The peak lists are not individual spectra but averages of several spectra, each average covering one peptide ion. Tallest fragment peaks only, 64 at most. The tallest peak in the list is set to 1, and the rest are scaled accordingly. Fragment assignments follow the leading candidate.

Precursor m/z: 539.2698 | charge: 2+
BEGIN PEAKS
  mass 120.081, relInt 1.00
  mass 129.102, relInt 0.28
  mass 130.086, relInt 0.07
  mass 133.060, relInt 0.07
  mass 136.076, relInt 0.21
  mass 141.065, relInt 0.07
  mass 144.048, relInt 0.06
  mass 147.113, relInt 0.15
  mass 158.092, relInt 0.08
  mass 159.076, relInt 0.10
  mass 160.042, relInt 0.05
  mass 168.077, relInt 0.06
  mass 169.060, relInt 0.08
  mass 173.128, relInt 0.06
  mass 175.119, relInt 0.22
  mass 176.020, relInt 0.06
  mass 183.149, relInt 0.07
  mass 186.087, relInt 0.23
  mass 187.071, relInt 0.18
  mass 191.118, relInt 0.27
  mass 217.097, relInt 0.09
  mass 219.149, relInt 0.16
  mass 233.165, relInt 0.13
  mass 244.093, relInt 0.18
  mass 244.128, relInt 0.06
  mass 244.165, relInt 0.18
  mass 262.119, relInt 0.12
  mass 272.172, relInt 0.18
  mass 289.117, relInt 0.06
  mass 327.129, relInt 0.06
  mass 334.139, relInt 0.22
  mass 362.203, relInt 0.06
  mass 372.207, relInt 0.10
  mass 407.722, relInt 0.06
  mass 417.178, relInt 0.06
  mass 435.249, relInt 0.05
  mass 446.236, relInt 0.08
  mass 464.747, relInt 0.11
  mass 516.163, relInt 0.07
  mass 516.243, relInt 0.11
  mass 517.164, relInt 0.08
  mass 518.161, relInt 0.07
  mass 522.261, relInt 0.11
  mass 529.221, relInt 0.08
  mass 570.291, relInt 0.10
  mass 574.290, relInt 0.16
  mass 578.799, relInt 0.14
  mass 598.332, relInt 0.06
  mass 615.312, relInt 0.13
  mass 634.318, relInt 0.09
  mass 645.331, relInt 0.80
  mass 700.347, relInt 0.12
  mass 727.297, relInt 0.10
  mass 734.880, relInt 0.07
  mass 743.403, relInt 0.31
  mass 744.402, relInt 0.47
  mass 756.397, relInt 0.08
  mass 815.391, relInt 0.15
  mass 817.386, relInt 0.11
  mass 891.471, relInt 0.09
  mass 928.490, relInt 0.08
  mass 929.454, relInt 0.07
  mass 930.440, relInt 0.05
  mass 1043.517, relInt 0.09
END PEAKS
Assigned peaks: y1 +R 175.119; y4 +EAA 446.236; y5 +Q 574.290; y6 +A 645.331; y7 +V 744.402; y8 +F 891.471; b2 +DA 187.071; b3 +F 334.139; y1-NH3 158.092; b2-H2O 169.060; a2 159.076; imm. F 120.081
Proposed sequence: DAFVAQEAAR (very strong)
PTMs: none
Monoisotopic mass: 1076.5251 Da
Intensity explained: 38%
Protein: Putative oxidoreductase YgfK (ygfK, Q46811)
Taxon: Escherichia coli
Residues the ladder does not order: D1-A2, E7-A9

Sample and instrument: The biological material was derived from Escherichia coli. Ions fragmented via HCD.